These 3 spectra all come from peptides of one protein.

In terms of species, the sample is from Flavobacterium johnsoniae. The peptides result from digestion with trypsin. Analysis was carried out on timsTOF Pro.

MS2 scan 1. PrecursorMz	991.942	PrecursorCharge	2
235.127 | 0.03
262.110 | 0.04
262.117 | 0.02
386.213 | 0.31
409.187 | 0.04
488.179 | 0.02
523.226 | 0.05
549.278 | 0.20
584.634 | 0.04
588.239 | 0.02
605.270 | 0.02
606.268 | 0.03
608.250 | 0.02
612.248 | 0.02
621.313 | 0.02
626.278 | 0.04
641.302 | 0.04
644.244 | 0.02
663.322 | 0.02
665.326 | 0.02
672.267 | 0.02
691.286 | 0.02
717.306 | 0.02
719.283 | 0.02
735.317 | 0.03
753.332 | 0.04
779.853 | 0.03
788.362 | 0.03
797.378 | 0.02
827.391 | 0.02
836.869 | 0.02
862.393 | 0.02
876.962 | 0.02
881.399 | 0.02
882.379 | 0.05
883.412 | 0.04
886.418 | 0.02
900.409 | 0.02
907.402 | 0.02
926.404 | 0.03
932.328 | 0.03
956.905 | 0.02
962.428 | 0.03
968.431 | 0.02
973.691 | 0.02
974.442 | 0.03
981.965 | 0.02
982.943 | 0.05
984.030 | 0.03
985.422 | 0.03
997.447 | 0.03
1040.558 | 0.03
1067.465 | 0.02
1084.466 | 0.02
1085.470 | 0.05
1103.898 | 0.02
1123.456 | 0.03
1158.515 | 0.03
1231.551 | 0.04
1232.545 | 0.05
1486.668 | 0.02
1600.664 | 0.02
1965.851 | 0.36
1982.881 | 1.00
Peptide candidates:
1. FNFNTQFSNGYNYPNR	very high, 99%
Ions assigned:
m/z 1982.881: parent
m/z 386.213: y3
m/z 549.278: y4
m/z 882.379: b7-NH3
m/z 982.943: parent-H2O^2
m/z 1232.545: y10 M+1
m/z 523.226: b4
m/z 409.187: b3
m/z 883.412: y7
m/z 1231.551: y10
m/z 735.317: b6-NH3
m/z 997.447: y8
m/z 606.268: b5-H2O
m/z 881.399: b7-H2O
m/z 663.322: y5
m/z 1084.466: y9
m/z 968.431: b8-H2O
m/z 262.117: b2
m/z 1067.465: y9-NH3

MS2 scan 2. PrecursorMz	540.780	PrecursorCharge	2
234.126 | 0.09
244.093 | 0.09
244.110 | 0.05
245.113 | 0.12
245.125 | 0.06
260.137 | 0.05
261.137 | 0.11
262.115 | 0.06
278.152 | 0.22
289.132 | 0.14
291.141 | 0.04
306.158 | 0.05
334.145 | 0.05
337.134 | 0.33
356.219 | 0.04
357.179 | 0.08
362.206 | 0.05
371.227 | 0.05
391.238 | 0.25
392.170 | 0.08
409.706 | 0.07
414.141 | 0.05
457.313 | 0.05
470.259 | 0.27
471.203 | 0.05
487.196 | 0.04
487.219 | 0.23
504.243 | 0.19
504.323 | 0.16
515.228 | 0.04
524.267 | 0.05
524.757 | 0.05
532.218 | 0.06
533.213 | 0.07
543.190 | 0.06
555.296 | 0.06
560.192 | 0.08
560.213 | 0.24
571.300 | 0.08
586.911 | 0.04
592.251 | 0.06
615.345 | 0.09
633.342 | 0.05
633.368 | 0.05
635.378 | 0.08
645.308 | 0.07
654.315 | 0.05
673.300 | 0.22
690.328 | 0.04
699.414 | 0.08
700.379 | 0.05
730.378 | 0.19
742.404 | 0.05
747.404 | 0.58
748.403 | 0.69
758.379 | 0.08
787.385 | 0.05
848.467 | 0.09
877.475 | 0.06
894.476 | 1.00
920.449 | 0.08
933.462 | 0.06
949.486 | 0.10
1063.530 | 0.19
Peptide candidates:
1. WFNELIMK	very high, 99%
Ions assigned:
m/z 894.476: y7
m/z 747.404: y6
m/z 470.259: NELI internal
m/z 391.238: y3
m/z 560.213: b4-NH3
m/z 673.300: b5-NH3
m/z 278.152: y2
m/z 504.243: FNEL internal
m/z 730.378: y6-NH3
m/z 504.323: y4
m/z 615.345: y5-H2O
m/z 357.179: NEL internal
m/z 306.158: a2
m/z 633.368: y5
m/z 690.328: b5
m/z 356.219: ELI internal

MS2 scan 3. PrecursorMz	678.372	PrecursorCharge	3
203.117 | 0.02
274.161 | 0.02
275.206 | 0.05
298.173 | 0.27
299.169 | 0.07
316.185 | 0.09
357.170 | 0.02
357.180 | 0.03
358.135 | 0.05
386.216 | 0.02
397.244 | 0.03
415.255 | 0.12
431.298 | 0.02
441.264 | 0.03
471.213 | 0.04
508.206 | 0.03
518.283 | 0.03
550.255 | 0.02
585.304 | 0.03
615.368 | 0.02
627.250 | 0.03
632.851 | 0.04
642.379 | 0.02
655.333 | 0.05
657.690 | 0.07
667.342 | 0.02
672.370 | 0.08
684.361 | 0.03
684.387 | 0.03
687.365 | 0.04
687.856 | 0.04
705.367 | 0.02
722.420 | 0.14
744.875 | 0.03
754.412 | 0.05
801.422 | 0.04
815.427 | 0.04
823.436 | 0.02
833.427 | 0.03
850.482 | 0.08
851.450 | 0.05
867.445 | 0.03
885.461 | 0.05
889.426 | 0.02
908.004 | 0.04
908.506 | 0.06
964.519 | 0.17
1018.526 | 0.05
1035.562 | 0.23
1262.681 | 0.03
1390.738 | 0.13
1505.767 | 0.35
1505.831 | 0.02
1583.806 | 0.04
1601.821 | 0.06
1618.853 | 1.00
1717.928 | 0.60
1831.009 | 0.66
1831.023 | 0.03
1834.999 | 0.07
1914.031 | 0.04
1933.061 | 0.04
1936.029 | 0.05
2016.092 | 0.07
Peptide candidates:
1. TTLVLDQNLANQGSFGVKK	very high, 99%
Ions assigned:
m/z 1618.853: y15
m/z 1831.009: y17
m/z 1717.928: y16
m/z 1505.767: y14
m/z 298.173: b3-H2O
m/z 1035.562: y10
m/z 964.519: y9
m/z 722.420: y7
m/z 1390.738: y13
m/z 415.255: b4
m/z 316.185: b3
m/z 850.482: y8
m/z 672.370: parent-H2O^3
m/z 299.169: NLA internal
m/z 1601.821: y15-NH3
m/z 275.206: y2
m/z 1018.526: y10-NH3
m/z 885.461: b8
m/z 358.135: DQN internal
m/z 1914.031: y18-H2O
m/z 687.365: y13-NH3^2
m/z 801.422: y15-NH3^2
m/z 1262.681: y12
m/z 397.244: b4-H2O
m/z 867.445: b8-H2O
m/z 744.875: y14-NH3^2
m/z 518.283: y10^2
m/z 431.298: y4

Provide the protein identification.
DUF3078 domain-containing protein (SAMN05444388_101411, A0A1M5GH43).

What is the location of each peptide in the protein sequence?
WFNELIMK (85-92), FNFNTQFSNGYNYPNR (132-147), TTLVLDQNLANQGSFGVKK (186-204).

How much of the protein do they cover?
43 of the 333 residues, or 13%.